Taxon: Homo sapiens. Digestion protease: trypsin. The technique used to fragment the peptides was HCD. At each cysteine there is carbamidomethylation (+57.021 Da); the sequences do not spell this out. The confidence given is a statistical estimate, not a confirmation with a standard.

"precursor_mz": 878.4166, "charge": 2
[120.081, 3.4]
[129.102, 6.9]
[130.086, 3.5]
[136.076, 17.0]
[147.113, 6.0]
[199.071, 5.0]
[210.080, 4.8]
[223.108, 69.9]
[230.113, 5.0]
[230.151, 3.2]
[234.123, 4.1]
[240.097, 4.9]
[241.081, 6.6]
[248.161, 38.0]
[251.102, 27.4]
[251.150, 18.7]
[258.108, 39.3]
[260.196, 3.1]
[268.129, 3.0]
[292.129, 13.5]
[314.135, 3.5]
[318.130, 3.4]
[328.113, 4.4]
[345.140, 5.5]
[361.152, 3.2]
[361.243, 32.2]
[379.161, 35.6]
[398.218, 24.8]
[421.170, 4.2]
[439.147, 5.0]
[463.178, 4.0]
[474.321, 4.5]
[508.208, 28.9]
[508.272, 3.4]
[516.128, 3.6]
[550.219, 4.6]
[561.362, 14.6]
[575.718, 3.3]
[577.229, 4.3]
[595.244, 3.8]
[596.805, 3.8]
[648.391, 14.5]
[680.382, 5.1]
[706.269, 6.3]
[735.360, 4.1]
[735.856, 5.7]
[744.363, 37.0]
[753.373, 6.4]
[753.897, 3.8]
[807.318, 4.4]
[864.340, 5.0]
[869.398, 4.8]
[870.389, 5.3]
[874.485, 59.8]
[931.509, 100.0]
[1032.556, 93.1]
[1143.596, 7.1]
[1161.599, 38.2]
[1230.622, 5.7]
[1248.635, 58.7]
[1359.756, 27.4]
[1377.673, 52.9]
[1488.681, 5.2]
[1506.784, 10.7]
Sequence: SYQESETGPESSIITK [near certain]
Mods: none | Precursor mass error: -1.4 ppm | Backbone bonds with an ion: 13 of 15 | From protein: P2X purinoceptor 2 (P2RX2, Q9UBL9) | Residues whose order the peaks leave open: S1-Y2, P9-E10
Fragment matches: y1 (147.113) | y2 (248.161) | y3 (361.243) | y4 (474.321) | y5 (561.362) | y6 (648.391) | y8 (874.485) | y9 (931.509) | y10 (1032.556) | y11 (1161.599) | y12 (1248.635) | y13 (1377.673) | y14++ (753.373) | b2 (251.102) | b3 (379.161) | b4 (508.208) | b5 (595.244) | y1-H2O (129.102) | y1-NH3 (130.086) | y2-H2O (230.151) | y10-NH3++ (508.272) | y11-H2O (1143.596) | y12-H2O (1230.622) | y14-H2O++ (744.363) | b3-H2O (361.152) | b5-H2O (577.229) | b6-H2O (706.269) | b7-H2O (807.318) | b8-H2O (864.340) | a2 (223.108) | p-H2O++ (869.398) | int(QE-CO) (230.113) | int(QE-H2O) (240.097) | int(QE) (258.108) | int(YQ) (292.129) | int(PES) (314.135) | int(SET) (318.130) | int(QES) (345.140) | int(YQE) (421.170) | Imm-Y (136.076)